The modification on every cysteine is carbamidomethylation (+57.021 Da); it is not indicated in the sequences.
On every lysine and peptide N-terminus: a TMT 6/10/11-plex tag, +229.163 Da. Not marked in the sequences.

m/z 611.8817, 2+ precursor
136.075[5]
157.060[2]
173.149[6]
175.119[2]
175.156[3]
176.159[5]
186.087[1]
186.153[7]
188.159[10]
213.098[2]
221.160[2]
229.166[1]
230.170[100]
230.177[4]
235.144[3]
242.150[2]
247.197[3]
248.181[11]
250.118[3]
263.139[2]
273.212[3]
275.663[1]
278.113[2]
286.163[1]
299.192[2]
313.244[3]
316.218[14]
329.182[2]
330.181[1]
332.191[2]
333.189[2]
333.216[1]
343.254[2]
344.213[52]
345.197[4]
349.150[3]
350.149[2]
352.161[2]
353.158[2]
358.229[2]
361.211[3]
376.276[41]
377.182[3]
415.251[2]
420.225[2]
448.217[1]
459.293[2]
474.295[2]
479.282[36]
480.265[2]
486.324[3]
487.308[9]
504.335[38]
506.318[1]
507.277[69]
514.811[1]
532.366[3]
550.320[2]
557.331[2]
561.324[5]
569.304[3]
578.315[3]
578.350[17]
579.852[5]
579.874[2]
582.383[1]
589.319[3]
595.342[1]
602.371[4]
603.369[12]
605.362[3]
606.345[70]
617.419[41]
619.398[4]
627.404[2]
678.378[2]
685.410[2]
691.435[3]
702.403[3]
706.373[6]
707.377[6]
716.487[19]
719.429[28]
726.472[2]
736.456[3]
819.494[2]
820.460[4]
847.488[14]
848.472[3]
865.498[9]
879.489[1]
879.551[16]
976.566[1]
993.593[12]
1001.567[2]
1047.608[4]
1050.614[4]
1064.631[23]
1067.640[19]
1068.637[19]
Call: NYALVGK, 0.70
Neutral mass: 1221.749 Da
Interpreted peaks: 376.28 y1 +K, 532.37 y3 +VG, 716.49 y5 +AL, 879.55 y6 +Y, 344.21 b1 +N, 507.28 b2 +Y, 578.32 b3 +A, 847.49 b6 +LVG, 316.22 a1, 479.28 a2, 550.32 a3, 819.49 a6, 603.37 prec-17^2, 136.08 imm. Y, 230.17 cleaved tag

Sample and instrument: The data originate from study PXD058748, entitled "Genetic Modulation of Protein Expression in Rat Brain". The sample is from Rattus norvegicus. Enzyme used for proteolysis: trypsin. Instrument: Orbitrap Fusion; fragmentation: HCD.